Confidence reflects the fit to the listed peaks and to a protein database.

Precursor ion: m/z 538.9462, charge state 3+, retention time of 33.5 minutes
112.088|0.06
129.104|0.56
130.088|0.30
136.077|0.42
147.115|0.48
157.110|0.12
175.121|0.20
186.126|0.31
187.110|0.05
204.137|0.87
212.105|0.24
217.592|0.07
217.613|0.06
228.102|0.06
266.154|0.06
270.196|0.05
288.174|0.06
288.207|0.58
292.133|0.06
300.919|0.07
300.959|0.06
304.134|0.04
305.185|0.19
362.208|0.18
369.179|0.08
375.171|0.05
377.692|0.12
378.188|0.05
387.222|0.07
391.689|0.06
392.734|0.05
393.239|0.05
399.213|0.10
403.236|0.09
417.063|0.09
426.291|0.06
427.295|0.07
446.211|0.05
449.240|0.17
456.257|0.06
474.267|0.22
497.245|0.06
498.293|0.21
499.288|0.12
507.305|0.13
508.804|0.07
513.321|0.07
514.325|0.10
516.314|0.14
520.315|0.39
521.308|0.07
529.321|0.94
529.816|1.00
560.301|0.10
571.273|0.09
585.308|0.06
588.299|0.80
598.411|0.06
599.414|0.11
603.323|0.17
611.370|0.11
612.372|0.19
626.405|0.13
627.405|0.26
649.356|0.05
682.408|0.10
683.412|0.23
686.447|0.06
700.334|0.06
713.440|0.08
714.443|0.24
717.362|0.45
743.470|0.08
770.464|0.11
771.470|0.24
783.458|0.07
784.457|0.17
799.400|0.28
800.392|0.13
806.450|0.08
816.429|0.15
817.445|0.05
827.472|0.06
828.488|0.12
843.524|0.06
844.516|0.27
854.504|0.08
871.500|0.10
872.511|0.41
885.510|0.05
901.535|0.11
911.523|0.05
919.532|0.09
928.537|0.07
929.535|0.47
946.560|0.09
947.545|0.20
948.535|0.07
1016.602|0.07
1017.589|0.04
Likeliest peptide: RVMSNPNVNEADIR (confidence 99%)
Modifications: none; Monoisotopic mass: 1613.7944 Da; Explained intensity: 21%; Bonds covered: 9 of 13; Observed mass: 1613.817 Da
Ion assignments: 112.088 imm. R-NH3 | 157.110 y1-H2O | 175.121 y1 | 288.207 y2 | 387.222 b3 | 391.689 b7-NH3++ | 403.236 y3 | 456.257 y4-H2O | 474.267 y4 | 560.301 a5 | 585.308 y5-H2O | 588.299 b5 | 603.323 y5 | 700.334 y6-NH3 | 717.362 y6 | 799.400 b7 | 816.429 y7
Looks chimeric with: RLGVSLSGTGK (2+, m/z 537.82): 147.115 y1 | 204.137 y2 | 270.196 b2 | 305.185 y3 | 362.208 y4 | 449.240 y5 | 513.321 b5 | 626.405 b6 | 649.356 y7 | 713.440 b7 | 770.464 b8 | 928.537 b10

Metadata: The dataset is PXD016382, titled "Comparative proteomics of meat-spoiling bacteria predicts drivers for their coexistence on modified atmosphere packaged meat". Experimental condition: material: bacterial cells; medium: meat simulation medium; time: exponential growth phase. Digestion: trypsin. Acquired on Q Exactive HF-X with HCD.